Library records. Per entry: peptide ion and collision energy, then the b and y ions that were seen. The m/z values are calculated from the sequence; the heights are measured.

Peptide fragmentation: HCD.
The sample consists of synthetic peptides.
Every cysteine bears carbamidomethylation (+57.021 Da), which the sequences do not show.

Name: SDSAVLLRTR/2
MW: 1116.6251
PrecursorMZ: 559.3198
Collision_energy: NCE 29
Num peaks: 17
175.12 7 y1
203.07 5 b2
276.17 2 y2
290.10 2 b3
361.14 6 b4
379.26 2 y6^2
414.77 2 y7^2
432.27 2 y3
458.29 100 y8^2
460.20 4 b5
515.80 2 y9^2
545.35 3 y4
573.29 2 b6
658.44 5 y5
757.50 1 y6
842.47 2 b8
943.52 5 b9

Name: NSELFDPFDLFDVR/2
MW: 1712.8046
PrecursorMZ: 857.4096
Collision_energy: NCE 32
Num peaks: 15
175.12 12 y1
202.08 40 b2
274.19 47 y2
331.12 40 b3
389.21 4 y3
444.21 11 b4
504.76 2 y8^2
536.28 3 y4
649.37 22 y5
764.39 5 y6
911.46 4 y7
1008.51 100 y8
1123.54 23 y9
1270.61 23 y10
1383.69 9 y11

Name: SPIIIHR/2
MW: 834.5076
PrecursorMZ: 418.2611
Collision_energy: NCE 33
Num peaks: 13
175.12 38 y1
185.09 29 b2
269.68 2 y4^2
298.18 15 b3
312.18 15 y2
326.22 3 y5^2
374.75 18 y6^2
411.26 4 b4
425.26 51 y3
538.35 100 y4
651.43 63 y5
661.40 2 b6
748.48 5 y6

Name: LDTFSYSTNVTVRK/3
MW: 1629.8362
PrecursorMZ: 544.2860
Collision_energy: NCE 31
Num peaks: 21
147.11 20 y1
229.12 72 b2
252.17 5 y4^2
303.21 12 y2
330.17 15 b3
358.72 5 y6^2
402.28 13 y3
409.25 10 y7^2
452.76 23 y8^2
503.33 58 y4
534.30 37 y9^2
577.81 100 y10^2
602.40 22 y5
651.35 56 y11^2
701.87 89 y12^2
716.44 32 y6
759.38 63 y13^2
817.49 36 y7
904.52 85 y8
1067.58 29 y9
1154.62 48 y10

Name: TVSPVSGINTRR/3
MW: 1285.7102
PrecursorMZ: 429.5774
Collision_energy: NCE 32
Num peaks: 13
175.12 9 y1
201.12 14 b2
288.16 2 b3
358.71 2 y6^2
402.23 15 y7^2
451.76 16 y8^2
500.29 38 y9^2
543.80 100 y10^2
546.31 1 y4
593.34 4 y11^2
716.42 2 y6
803.45 5 y7
902.52 2 y8

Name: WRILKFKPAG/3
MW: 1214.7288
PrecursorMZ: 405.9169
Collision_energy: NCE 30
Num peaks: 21
147.08 5 y2
228.64 1 b3^2
244.13 100 y3
260.15 5 y5^2
324.20 5 y6^2
343.19 37 b2
349.23 4 b5^2
372.22 18 y4
422.76 7 b6^2
456.27 39 b3
486.81 21 b7^2
515.33 8 y9^2
519.29 29 y5
535.34 5 b8^2
569.36 34 b4
570.86 3 b9^2
647.39 18 y6
697.45 12 b5
760.47 2 y7
844.52 6 b6
972.61 1 b7

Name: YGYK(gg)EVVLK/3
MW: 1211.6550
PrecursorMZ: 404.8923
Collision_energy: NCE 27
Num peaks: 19
147.11 87 y1
180.14 6 y3^2
221.09 35 b2
229.67 5 y4^2
260.20 100 y2
313.65 5 b4^2
359.27 91 y3
378.17 4 b5^2
384.16 13 b3
415.26 13 y6^2
458.33 55 y4
496.79 49 y7^2
525.30 17 y8^2
587.38 54 y5
626.29 6 b4
755.34 25 b5
829.51 17 y6
854.40 11 b6
992.58 3 y7

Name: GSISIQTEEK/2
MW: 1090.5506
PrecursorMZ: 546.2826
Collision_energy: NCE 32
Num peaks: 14
145.06 8 b2
147.11 7 y1
258.14 14 b3
276.16 13 y2
345.18 12 b4
374.20 2 y6^2
405.20 8 y3
474.26 3 y8^2
506.25 29 y4
634.30 31 y5
747.39 31 y6
816.41 7 b8
834.42 100 y7
947.50 7 y8

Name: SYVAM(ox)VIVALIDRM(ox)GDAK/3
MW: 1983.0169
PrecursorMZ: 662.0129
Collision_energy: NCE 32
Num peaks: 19
147.11 9 y1
218.15 34 y2
251.10 100 b2
350.17 24 b3
421.21 5 b4
553.29 5 y10^2
602.82 14 y11^2
659.36 24 y12^2
693.33 9 y6
708.90 24 y13^2
782.42 21 y14^2
808.36 5 y7
817.93 55 y15^2
867.47 33 y16^2
921.45 7 y8
1034.53 7 y9
1105.57 12 y10
1204.64 10 y11
1317.72 3 y12

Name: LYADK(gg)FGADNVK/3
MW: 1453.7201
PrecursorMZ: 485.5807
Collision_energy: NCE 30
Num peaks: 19
147.11 24 y1
246.18 6 y2
277.15 26 b2
302.16 1 y6^2
348.19 2 b3
360.22 11 y3
375.69 2 y7^2
463.22 3 b4
475.25 16 y4
496.76 21 y8^2
546.29 18 y5
554.28 11 y9^2
589.79 18 y10^2
603.31 100 y6
671.33 14 y11^2
705.36 3 b5
750.38 65 y7
992.52 4 y8
1107.54 4 y9

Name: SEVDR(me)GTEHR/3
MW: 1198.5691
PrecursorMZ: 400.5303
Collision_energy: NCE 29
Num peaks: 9
175.12 12 y1
217.08 12 b2
312.18 14 y2
385.21 14 y6^2
441.22 2 y3
442.72 19 y7^2
492.25 100 y8^2
556.78 23 y9^2
599.29 4 y5